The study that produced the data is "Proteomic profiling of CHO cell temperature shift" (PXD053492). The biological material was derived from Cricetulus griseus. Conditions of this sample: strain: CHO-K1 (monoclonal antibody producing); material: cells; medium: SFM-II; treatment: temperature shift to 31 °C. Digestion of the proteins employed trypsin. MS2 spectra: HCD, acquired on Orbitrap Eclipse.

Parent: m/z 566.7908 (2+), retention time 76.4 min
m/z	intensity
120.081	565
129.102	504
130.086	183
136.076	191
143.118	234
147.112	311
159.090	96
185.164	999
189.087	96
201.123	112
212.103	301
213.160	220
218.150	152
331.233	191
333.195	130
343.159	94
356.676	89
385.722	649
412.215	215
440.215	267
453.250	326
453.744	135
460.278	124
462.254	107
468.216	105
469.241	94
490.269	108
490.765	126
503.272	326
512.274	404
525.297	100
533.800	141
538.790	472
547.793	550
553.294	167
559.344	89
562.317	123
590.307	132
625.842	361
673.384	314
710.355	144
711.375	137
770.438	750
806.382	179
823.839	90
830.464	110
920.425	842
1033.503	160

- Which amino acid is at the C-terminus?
  Lysine, symbol K.

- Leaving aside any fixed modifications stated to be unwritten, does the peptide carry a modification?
  No.

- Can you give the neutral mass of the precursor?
  Taking the proton mass 1.00728 off the m/z and then multiplying by 2 gives 1131.567 Da.

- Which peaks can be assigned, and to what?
  147.112 (y1 +K), 333.195 (y2 +W), 590.307 (y4 +WA), 806.382 (y6 +DT), 920.425 (y7 +N), 1033.503 (y8 +I), 213.160 (b2 +VI), 129.102 (y1-H2O), 130.086 (y1-NH3), 185.164 (a2), 343.159 (internal IND), 159.090 (immonium W)

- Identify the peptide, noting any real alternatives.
  VINDTWAWK - confident, 99%

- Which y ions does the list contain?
  y1, y2, y4, y6, y7 and y8.

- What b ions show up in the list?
  b2.

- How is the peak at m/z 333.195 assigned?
  Peak at m/z 333.195, assigned y2: the last 2 residues (WK), charge 1+.

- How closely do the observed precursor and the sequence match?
  Calculated m/z 566.7929 implies an error of -3.7 ppm.